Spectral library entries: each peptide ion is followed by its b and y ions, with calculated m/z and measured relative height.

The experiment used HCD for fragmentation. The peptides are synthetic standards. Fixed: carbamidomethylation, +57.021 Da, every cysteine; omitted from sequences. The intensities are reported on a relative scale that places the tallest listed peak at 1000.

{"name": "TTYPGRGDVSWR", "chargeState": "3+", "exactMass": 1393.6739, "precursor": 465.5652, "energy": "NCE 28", "mz": [203.103,361.198,366.166,448.230,466.738,474.233,515.265,547.299,596.797,647.320,719.347], "RelativeIntensity": [112,5,2,56,43,3,1000,50,936,214,9], "ion": ["b2","y2","b3","y3","y8²⁺","b9²⁺","y9²⁺","y4","y10²⁺","y11²⁺","y6"]}

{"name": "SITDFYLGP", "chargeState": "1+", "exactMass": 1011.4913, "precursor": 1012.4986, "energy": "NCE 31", "mz": [116.071,173.092,201.123,286.176,302.171,417.198,449.239,564.266,711.335,727.330,840.414,897.435], "RelativeIntensity": [96,403,245,155,119,557,356,672,26,1000,425,293], "ion": ["y1","y2","b2","y3","b3","b4","y4","b5","y6","b6","b7","b8"]}

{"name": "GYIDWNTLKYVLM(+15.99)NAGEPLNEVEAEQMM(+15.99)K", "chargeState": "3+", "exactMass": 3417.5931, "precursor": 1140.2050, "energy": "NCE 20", "mz": [147.113,221.092,294.148,334.176,425.189,449.203,553.247,635.282,682.290,717.834,749.325,753.327,782.355,807.405,810.866,846.384,850.373,864.427,882.370,899.945,903.406,928.456,963.457,976.924,981.438,992.977,1033.466,1041.504,1091.552,1098.046,1110.481,1155.067,1164.531,1219.589,1224.524,1228.579,1254.615,1269.123,1333.644,1335.645,1337.608,1353.684,1369.162,1392.666,1433.684,1434.660,1466.768,1485.706,1543.219,1563.703,1613.803,1620.724,1727.846,1798.883,1984.947], "RelativeIntensity": [32,31,39,41,77,33,111,46,105,1000,33,191,48,52,76,46,54,96,268,414,56,119,80,86,170,396,121,37,92,53,137,36,35,67,180,63,66,43,55,41,32,221,34,41,29,964,135,44,43,40,53,204,23,35,123], "ion": ["y1","b2","y2","b3","y3","b4","y4","b5","y5","y12²⁺","b6","y6","y13²⁺","b13²⁺","y14²⁺","y15²⁺","b7","b14²⁺","y7","b15²⁺","y16²⁺","b16²⁺","b8","y17²⁺","y8","b17²⁺","y18²⁺","b18²⁺","b9","b19²⁺","y9","b20²⁺","y20²⁺","b21²⁺","y10","y21²⁺","b10","b22²⁺","b23²⁺","y23²⁺","y11","b11","b24²⁺","y24²⁺","b25²⁺","y12","b12","y25²⁺","y26²⁺","y13","b13","y14","b14","b15","b17"]}

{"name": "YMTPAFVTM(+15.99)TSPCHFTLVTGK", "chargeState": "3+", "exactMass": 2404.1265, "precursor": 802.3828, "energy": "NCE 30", "mz": [147.113,204.134,295.111,305.182,396.159,404.250,451.758,517.334,580.300,623.816,674.340,747.858,765.451,798.381,847.916,921.450,956.968,1005.495,1056.019,1062.540,1159.593,1246.625,1347.673,1595.756,1694.824], "RelativeIntensity": [164,244,1000,506,373,211,42,88,214,80,51,139,111,455,274,352,232,627,166,47,397,192,117,124,53], "ion": ["y1","y2","b2","y3","b3","y4","y8²⁺","y5","y10²⁺","y11²⁺","y12²⁺","y13²⁺","y7","y14²⁺","y15²⁺","y16²⁺","y17²⁺","y18²⁺","y19²⁺","y9","y10","y11","y12","y14","y15"]}

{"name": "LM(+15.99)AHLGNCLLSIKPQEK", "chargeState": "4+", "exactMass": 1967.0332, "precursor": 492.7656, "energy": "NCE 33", "mz": [147.113,235.115,251.137,261.127,276.155,315.184,320.168,332.164,371.727,377.189,404.214,415.243,457.205,469.223,471.785,501.267,513.747,528.327,546.299,569.979,582.307,608.342,613.805,618.990,629.362,639.328,665.363,693.874,742.446,750.416,753.371,818.946,829.478,913.402,942.562,1026.486,1055.646], "RelativeIntensity": [174,80,49,55,90,57,25,30,45,82,47,345,263,239,344,1000,46,97,143,122,32,104,22,292,341,29,71,175,169,104,71,30,458,170,206,55,27], "ion": ["y1","b4²⁺","y4²⁺","b2","y2","y5²⁺","b6²⁺","b3","y6²⁺","b7²⁺","y3","y7²⁺","b8²⁺","b4","y8²⁺","y4","b9²⁺","y9²⁺","y14³⁺","y15³⁺","b5","y10²⁺","b11²⁺","y16³⁺","y5","b6","y11²⁺","y12²⁺","y6","y13²⁺","b7","y14²⁺","y7","b8","y8","b9","y9"]}

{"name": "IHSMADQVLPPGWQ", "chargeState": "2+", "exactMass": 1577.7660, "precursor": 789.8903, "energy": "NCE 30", "mz": [147.076,251.150,333.156,338.182,469.223,487.230,540.260,584.283,655.287,697.367,783.345,882.414,995.498,1092.551,1246.625], "RelativeIntensity": [146,38,30,19,13,105,34,1000,36,27,106,282,419,18,20], "ion": ["y1","b2","y2","b3","b4","y4","b5","y5","b6","y6","b7","b8","b9","b10","b12"]}

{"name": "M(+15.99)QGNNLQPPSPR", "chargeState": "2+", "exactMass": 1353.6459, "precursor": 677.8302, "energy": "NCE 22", "mz": [272.172,276.101,333.123,359.204,447.166,456.257,553.309,561.209,604.313,674.293,681.368,794.452,802.351,899.404,908.495,996.457,1022.538,1079.559,1083.489,1207.618], "RelativeIntensity": [42,73,15,5,26,26,1000,32,10,80,117,46,370,12,38,4,29,110,24,4], "ion": ["y2","b2","b3","y3","b4","y4","y5","b5","y11²⁺","b6","y6","y7","b7","b8","y8","b9","y9","y10","b10","y11"]}

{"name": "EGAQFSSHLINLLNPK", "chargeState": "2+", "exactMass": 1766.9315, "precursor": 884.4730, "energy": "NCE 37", "mz": [147.113,187.071,244.166,258.108,358.208,386.167,471.293,479.225,531.327,533.235,535.767,574.843,584.377,592.788,618.359,620.267,649.330,691.893,698.420,707.299,811.504,844.358,924.588,957.442,1061.647,1070.526,1148.679,1184.569,1235.711,1297.654,1382.779,1410.738,1524.781], "RelativeIntensity": [232,103,1000,61,249,70,57,14,23,26,9,7,42,38,10,11,16,18,102,14,98,151,74,173,52,100,27,125,69,82,42,25,29], "ion": ["y1","b2","y2","b3","y3","b4","y4","b9²⁺","y9²⁺","b5","b10²⁺","y10²⁺","y5","b11²⁺","y11²⁺","b6","b12²⁺","y12²⁺","y6","b7","y7","b8","y8","b9","y9","b10","y10","b11","y11","b12","y12","b13","b14"]}

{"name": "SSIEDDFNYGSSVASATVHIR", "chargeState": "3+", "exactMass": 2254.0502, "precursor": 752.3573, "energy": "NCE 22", "mz": [175.071,175.119,213.135,288.155,288.203,313.193,348.711,392.227,417.198,425.262,427.746,477.280,520.796,524.330,532.225,564.312,592.823,625.378,647.252,674.354,696.415,731.376,783.447,794.320,804.910,854.484,862.424,908.363,919.937,953.553,984.458,1040.977,1041.000,1071.427,1084.516,1127.617,1184.638,1302.512,1347.702,1461.745], "RelativeIntensity": [118,33,5,136,25,10,9,30,194,58,39,17,21,35,76,28,156,79,57,167,60,272,116,25,259,151,278,22,805,26,1000,149,149,19,7,12,33,5,8,4], "ion": ["b2","y1","y3²⁺","b3","y2","y5²⁺","y6²⁺","y7²⁺","b4","y3","y8²⁺","y9²⁺","y10²⁺","y4","b5","y11²⁺","y12²⁺","y5","b6","y13²⁺","y6","y14²⁺","y7","b7","y15²⁺","y8","y16²⁺","b8","y17²⁺","y9","y18²⁺","b20²⁺","y19²⁺","b9","y20²⁺","y11","y12","b12","y13","y14"]}

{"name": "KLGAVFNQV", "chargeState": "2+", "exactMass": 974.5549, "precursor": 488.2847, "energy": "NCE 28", "mz": [118.086,242.186,246.145,299.208,308.694,360.188,365.716,370.245,429.745,469.313,507.256,616.382,730.425,858.483], "RelativeIntensity": [215,81,117,43,37,65,192,178,104,1000,35,548,420,289], "ion": ["y1","b2","y2","b3","b6²⁺","y3","b7²⁺","b4","b8²⁺","b5","y4","b6","b7","b8"]}

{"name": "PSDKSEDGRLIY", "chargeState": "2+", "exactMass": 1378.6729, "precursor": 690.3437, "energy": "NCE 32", "mz": [182.081,185.092,300.119,428.214,486.723,515.246,540.788,543.265,598.301,599.807,621.372,641.817,736.399,759.316,865.441,952.473,1080.568,1085.522,1195.595,1282.627], "RelativeIntensity": [329,282,213,111,77,54,151,112,79,132,445,174,210,84,284,1000,285,24,159,225], "ion": ["y1","b2","b3","b4","b9²⁺","b5","y9²⁺","b10²⁺","y10²⁺","b11²⁺","y5","y11²⁺","y6","b7","y7","y8","y9","b10","y10","y11"]}

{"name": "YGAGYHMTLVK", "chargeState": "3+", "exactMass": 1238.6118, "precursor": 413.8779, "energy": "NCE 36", "mz": [147.113,221.092,246.181,292.129,325.140,349.151,359.265,364.710,441.184,446.241,460.313,474.752,510.271,538.781,591.353,649.273,728.412,948.497], "RelativeIntensity": [1000,219,388,29,23,42,77,210,54,30,201,44,19,24,236,26,180,34], "ion": ["y1","b2","y2","b3","b6²⁺","b4","y3","y6²⁺","b8²⁺","y7²⁺","y4","y8²⁺","y9²⁺","y10²⁺","y5","b6","y6","y8"]}